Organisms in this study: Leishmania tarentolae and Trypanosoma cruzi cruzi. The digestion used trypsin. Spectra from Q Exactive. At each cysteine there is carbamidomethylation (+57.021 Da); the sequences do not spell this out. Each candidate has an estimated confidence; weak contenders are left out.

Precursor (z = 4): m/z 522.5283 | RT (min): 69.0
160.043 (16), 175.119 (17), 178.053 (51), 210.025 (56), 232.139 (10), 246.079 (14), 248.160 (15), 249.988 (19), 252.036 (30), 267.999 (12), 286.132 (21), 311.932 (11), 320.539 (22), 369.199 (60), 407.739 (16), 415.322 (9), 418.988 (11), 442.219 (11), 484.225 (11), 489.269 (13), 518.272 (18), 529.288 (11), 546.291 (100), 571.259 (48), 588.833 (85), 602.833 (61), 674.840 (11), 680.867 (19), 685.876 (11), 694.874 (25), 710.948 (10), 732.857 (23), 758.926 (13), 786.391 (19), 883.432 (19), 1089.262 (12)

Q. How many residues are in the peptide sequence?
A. The peptide has 17 residues.

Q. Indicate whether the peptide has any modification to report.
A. Nope.

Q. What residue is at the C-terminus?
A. R (arginine).

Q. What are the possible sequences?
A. RQLRPYYNLPSKSDHGR
Assignment confidence: firm, 99%
Lower-ranked matches: none in contention

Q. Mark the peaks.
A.
mz,ion
175.12,y1
232.14,y2
286.13,y5++
369.20,y3
407.74,b6++
442.22,y8++
484.23,y4
489.27,b7++
518.27,prec-NH3++++
546.29,b8++
571.26,y5
602.83,b9++
685.88,b11-H2O++
694.87,b11++
758.93,b12++
786.39,y7
883.43,y8

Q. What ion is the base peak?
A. m/z 546.291: b8++, the first 8 residues (RQLRPYYN), charge 2+.

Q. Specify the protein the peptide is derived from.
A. Uncharacterized protein (C4B63_2g732, A0A2V2W4N8, Trypanosoma cruzi), residues 10 to 26; the same sequence is also encoded elsewhere (other genes: 3).